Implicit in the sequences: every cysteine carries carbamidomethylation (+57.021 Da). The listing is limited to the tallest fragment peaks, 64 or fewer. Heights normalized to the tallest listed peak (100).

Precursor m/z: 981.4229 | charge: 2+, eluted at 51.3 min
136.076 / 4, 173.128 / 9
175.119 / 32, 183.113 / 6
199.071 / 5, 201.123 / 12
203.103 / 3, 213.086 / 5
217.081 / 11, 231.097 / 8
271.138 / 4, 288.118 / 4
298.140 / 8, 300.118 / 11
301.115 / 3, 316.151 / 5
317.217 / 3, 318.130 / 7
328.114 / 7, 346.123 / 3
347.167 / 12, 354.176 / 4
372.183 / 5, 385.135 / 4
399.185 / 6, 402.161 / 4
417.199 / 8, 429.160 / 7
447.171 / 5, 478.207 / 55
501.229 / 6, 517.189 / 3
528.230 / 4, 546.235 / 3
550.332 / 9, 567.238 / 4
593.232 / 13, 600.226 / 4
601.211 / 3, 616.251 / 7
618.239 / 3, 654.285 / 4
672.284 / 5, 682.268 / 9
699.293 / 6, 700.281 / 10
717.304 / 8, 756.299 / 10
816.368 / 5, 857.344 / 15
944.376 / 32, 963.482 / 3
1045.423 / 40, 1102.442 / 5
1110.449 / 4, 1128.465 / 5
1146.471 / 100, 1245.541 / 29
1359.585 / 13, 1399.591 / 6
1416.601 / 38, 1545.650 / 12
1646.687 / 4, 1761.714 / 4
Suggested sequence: VTDTEGNVTTSTYDMGDR
How sure: very high, 99%
Precursor mass error: -0.4 ppm
Bond coverage: 15 of 17
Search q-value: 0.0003
Neutral mass: 1960.831 Da
Stretches of unproven order: V1-T2, G16-D17
Assignments: 136.076 (immonium Y) | 173.128 (a2) | 175.119 (y1) | 183.113 (b2-H2O) | 199.071 (int. TD-H2O) | 201.123 (b2) | 203.103 (int. TT) | 213.086 (int. TE-H2O) | 217.081 (int. TD) | 231.097 (int. TE) | 271.138 (int. GNV) | 288.118 (int. TEG) | 298.140 (b3-H2O) | 300.118 (int. TDT-H2O) | 301.115 (int. EGN) | 316.151 (b3) | 318.130 (int. TDT) | 328.114 (int. DTE-H2O) | 346.123 (int. DTE) | 347.167 (y3) | 399.185 (b4-H2O) | 402.161 (int. TEGN) | 417.199 (b4) | 447.171 (int. TDTE) | 478.207 (y4) | 528.230 (b5-H2O) | 546.235 (b5) | 593.232 (y5) | 699.293 (b7-H2O) | 700.281 (b7-NH3) | 717.304 (b7) | 756.299 (y6) | 816.368 (b8) | 857.344 (y7) | 944.376 (y8) | 1045.423 (y9) | 1128.465 (y10-H2O) | 1146.471 (y10) | 1245.541 (y11) | 1359.585 (y12) | 1399.591 (y13-NH3) | 1416.601 (y13) | 1545.650 (y14) | 1646.687 (y15) | 1761.714 (y16)

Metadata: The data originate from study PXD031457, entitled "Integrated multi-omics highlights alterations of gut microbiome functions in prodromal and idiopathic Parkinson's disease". Enzymatic digestion was performed using trypsin. The instrument in this experiment was Q Exactive HF.